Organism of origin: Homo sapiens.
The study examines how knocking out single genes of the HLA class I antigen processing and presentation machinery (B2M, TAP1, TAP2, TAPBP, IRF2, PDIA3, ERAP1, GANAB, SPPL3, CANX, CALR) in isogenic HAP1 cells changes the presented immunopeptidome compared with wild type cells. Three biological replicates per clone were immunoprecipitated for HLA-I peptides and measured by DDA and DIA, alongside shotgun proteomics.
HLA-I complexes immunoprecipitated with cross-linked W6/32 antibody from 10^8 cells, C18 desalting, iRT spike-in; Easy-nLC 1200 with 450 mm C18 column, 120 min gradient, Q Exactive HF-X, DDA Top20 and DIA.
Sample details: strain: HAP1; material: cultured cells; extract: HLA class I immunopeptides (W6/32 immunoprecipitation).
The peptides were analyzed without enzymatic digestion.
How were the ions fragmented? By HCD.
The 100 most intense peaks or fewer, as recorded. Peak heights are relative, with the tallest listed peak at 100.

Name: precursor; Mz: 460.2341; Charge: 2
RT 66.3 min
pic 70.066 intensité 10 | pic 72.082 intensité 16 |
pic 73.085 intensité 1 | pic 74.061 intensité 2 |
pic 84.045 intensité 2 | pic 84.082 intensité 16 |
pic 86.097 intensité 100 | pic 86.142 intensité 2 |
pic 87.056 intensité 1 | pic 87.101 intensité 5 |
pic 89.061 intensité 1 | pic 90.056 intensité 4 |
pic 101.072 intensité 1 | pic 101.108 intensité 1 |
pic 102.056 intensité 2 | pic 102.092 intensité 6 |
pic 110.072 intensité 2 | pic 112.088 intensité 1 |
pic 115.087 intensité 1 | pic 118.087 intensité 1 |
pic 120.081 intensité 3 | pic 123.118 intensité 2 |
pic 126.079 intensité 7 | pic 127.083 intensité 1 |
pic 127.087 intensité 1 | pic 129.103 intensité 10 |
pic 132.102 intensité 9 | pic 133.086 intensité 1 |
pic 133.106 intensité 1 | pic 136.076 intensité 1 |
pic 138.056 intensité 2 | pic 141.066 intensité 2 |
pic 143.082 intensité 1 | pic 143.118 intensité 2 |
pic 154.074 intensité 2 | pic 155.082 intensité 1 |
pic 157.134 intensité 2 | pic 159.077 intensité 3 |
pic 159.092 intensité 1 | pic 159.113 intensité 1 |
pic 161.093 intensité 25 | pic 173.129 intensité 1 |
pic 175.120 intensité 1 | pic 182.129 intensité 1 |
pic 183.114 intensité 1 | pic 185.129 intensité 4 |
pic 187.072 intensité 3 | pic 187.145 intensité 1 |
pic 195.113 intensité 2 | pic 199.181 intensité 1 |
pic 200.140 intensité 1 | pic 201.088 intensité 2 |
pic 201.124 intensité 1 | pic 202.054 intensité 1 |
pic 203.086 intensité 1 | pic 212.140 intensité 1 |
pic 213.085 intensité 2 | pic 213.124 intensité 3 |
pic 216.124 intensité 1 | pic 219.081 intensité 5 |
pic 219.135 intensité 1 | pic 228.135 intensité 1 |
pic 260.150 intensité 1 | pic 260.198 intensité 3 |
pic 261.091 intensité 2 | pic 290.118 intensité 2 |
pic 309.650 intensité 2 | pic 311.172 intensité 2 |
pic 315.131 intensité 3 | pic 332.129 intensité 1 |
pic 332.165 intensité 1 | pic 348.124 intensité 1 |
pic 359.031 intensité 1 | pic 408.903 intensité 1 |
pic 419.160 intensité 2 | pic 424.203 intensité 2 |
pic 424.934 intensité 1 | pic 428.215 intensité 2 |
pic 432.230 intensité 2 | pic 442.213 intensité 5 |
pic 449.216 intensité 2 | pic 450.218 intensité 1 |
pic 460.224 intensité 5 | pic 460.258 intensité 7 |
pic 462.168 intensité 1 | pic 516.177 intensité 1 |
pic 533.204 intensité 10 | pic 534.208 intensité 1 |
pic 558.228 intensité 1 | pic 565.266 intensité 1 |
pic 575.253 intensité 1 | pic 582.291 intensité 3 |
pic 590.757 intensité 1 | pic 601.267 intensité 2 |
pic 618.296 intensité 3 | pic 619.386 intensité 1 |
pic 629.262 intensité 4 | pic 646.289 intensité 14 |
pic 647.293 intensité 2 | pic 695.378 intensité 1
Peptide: AM(+15.99)AENILAA
How sure: firm
Other possibilities: nothing close
Mods: oxidation on M2
Error: +6.1 ppm
Cleavages seen: 7 of 8
Protein match: Nucleolar protein 4-like (NOL4L, Q96MY1)
Organism: Homo sapiens
Order taken from the database: A1-M2
Explained peaks: 84.045 immonium E-H2O, 86.097 immonium L/I, 87.056 immonium N, 87.101 immonium L/I+i, 90.056 y1, 102.056 immonium E, 143.082 y2-H2O, 155.082 b2-CH4SO, 157.134 LA-CO internal, 161.093 y2, 185.129 LA internal, 200.140 NI-CO internal, 201.088 AE internal, 219.081 b2, 228.135 NI internal, 290.118 b3, 315.131 AEN internal, 348.124 M(+15.99)AE internal, 419.160 b4, 428.215 AENI internal, 462.168 M(+15.99)AEN internal, 516.177 b5-NH3, 533.204 b5, 534.208 b5+i, 582.291 b6-CH4SO, 618.296 a6, 629.262 b6-NH3, 646.289 b6, 647.293 b6+i, 695.378 b7-CH4SO